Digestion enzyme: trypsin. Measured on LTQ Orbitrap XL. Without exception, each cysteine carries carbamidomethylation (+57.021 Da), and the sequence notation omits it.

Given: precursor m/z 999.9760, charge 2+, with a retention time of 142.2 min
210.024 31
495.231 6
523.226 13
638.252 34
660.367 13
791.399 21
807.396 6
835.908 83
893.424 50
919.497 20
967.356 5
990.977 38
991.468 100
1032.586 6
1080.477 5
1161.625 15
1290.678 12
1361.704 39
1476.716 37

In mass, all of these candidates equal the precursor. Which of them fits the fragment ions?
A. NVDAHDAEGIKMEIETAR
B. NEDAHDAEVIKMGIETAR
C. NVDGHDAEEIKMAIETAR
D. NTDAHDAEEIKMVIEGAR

C, namely NVDGHDAEEIKMAIETAR. b and y ions with a match: 2 for A, 0 for B, 14 for C and 0 for D.

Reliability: confident, 99%
Marked peaks:
660.367 → y6
791.399 → y7
919.497 → y8
1032.586 → y9
1161.625 → y10
1290.678 → y11
1361.704 → y12
1476.716 → y13
807.396 → y14++
835.908 → y15++
893.424 → y16++
523.226 → b5
638.252 → b6
967.356 → b9
495.231 → a5
990.977 → precursor-H2O++
991.468 → precursor-NH3++